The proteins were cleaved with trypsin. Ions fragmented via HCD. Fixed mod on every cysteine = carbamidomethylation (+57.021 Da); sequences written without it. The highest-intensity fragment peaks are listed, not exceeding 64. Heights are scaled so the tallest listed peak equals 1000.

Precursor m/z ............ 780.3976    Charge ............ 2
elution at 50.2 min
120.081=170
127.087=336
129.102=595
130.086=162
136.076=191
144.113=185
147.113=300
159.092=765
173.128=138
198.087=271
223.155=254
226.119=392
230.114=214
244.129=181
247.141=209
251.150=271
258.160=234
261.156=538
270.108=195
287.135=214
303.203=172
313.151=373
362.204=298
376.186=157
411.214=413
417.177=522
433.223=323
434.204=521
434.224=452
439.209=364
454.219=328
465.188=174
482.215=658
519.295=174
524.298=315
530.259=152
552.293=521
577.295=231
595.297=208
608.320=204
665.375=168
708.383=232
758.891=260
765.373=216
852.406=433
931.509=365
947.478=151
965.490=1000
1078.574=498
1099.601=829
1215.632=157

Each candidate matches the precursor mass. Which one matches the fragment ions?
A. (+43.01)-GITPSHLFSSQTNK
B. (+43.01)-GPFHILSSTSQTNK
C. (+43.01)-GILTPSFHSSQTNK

B, peptide (+43.01)-GPFHILSSTSQTNK. The b and y ion matches total 4 for A, 14 for B and 4 for C.

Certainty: very high, 99%
Fragment assignments:
120.081 immonium F
129.102 y1-H2O+
130.086 y1-NH3+
147.113 y1+
198.087 b2+
244.129 y2-NH3+
261.156 y2+
362.204 y3+
454.219 a4+
482.215 b4+
577.295 y5+
595.297 b5+
608.320 y11++
708.383 b6+
765.373 y7+
852.406 y8+
947.478 y9-H2O+
965.490 y9+
1078.574 y10+
1215.632 y11+